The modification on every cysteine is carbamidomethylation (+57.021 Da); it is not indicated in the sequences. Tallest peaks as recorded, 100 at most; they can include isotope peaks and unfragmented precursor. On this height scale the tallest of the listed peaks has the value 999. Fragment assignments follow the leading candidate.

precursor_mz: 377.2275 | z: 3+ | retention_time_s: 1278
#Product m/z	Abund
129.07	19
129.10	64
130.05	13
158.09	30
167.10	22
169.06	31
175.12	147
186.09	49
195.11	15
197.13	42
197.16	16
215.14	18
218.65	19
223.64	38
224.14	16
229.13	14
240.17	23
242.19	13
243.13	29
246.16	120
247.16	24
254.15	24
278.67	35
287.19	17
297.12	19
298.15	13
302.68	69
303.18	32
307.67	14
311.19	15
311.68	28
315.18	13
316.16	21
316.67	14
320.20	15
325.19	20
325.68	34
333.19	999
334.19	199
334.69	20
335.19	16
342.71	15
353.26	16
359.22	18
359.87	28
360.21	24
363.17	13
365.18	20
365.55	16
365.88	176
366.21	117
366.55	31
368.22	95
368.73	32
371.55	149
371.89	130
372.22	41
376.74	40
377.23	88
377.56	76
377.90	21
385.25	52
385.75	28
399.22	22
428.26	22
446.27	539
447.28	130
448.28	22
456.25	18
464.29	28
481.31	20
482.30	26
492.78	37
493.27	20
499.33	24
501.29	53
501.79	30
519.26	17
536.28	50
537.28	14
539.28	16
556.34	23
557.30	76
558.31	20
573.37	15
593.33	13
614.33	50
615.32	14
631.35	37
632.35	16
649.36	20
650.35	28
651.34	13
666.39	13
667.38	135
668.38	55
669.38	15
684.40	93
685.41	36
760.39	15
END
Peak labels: 333.19 y3; 446.27 y4; 334.19 y3 iso1; 371.55 parent-NH3³⁺; 175.12 y1; 667.38 b6-NH3; 447.28 y4 iso1; 371.89 parent-NH3³⁺ iso1; 246.16 y2; 684.40 b6; 377.23 parent³⁺; 377.56 parent³⁺ iso1; 557.30 y5-NH3; 129.10 b2²⁺; 668.38 b6-NH3 iso1; 501.29 y9²⁺; 614.33 y6-NH3; 186.09 int. GQ; 372.22 parent-NH3³⁺ iso2; 223.64 y4²⁺; 631.35 y6; 492.78 y9-NH3²⁺; 685.41 b6 iso1; 278.67 b5²⁺; 158.09 y1-NH3; 501.79 y9²⁺ iso1; 243.13 int. LE; 482.30 b4-NH3; 499.33 b4; 247.16 y2 iso1; 240.17 b2-NH3; 167.10 y3²⁺; 428.26 y4-H2O; 448.28 y4 iso2; 316.16 y3-NH3; 377.90 parent³⁺ iso2; 558.31 y5-NH3 iso1; 481.31 b4-H2O; 215.14 int. LE-CO; 353.26 b3-NH3; 224.14 y4²⁺ iso1; 760.39 y7; 669.38 b6-NH3 iso2; 342.71 b6²⁺; 307.67 y6-NH3²⁺; 229.13 y2-NH3; 615.32 y6-NH3 iso1; 242.19 int. KL; 666.39 b6-H2O; 315.18 y3-H2O
Plausible peptides:
1. KKLEGQISAR: almost certain
Modified residues: none | Molecular formula: C48H88N16O15 | Calculated mass: 1128.6615 Da | Mass error: -0.7 ppm | Precursor neutral mass: 1128.661 Da | Order not shown by the fragments: none

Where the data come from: Derived from Homo sapiens. Protease: trypsin. Fragmented by HCD.